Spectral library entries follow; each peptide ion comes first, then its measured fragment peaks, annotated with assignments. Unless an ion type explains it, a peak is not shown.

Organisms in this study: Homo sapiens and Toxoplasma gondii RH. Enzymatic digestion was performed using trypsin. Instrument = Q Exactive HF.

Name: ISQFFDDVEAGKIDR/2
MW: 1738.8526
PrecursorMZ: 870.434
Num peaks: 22
120.081 1 imm(F)
175.120 3 y1
216.098 2 int(SQ)
311.171 4 b3-18
363.168 2 int(SQF)
378.133 2 int(FDD)
403.231 2 y3
448.256 2 a4
476.255 2 b4
588.349 7 y5
632.811 3 y11^2
659.387 17 y6
706.349 6 y12^2
761.370 12 y13-18^2
788.429 24 y7
813.890 4 y14^2
887.496 27 y8
1002.525 36 y9
1117.550 71 y10
1264.620 100 y11
1411.690 66 y12
1522.709 8 y13-17
Assignment confidence: near certain

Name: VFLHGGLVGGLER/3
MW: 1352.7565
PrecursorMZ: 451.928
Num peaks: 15
110.072 7 imm(H)
120.081 14 imm(F)
175.119 17 y1
304.161 8 y2
365.192 7 int(LHGG)
417.244 6 y3
474.266 11 y4
497.774 14 y10^2
531.290 100 y5
611.331 29 b6
630.357 20 y6
696.421 23 a7
724.413 34 b7
800.465 10 y8
857.487 42 y9
Assignment confidence: near certain